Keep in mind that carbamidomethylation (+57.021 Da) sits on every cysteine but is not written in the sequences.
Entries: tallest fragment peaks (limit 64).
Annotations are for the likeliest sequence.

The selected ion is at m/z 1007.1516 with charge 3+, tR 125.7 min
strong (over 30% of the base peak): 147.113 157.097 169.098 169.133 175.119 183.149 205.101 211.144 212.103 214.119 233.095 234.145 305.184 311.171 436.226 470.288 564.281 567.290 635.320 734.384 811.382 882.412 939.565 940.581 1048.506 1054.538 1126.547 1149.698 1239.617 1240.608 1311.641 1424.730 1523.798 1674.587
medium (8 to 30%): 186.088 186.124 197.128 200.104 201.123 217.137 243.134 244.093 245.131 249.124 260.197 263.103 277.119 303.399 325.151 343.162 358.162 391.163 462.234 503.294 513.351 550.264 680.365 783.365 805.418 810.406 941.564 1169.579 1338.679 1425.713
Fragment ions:
mz,ion
147.11,y1 +K
234.15,y2 +S
305.18,y3 +A
436.23,y4 +M
564.28,y6 +GA
635.32,y7 +A
734.38,y8 +V
805.42,y9 +A
1048.51,y11 +DQ
811.38,b8
882.41,b9 +A
1126.55,b11 +PF
1239.62,b12 +I
1338.68,b13 +V
245.13,y5-H2O^2
169.10,b2-H2O
200.10,int(AGA)
343.16,int(VDQ)
Sequence: VSMELGGHAPFIVFDSANVDQAVAGAMASK, probability 0.90
Elemental formula: C132H207N35O42S2
Monoisotopic mass: 3018.4579 Da
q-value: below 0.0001
Source protein: Succinate-semialdehyde dehydrogenase (ALDH5A1, A0ABI7ZDB1)
Protein's organism: Felis catus
Precursor neutral mass: 3018.433 Da
Residues the ladder does not order: V1-H8, P10-F11, F14-V19, D20-Q21, G25-A26

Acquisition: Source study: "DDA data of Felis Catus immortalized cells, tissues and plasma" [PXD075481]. The biological source of the sample is Felis catus. Enzymatic digestion was performed using trypsin. Acquisition: HCD on Q Exactive HF.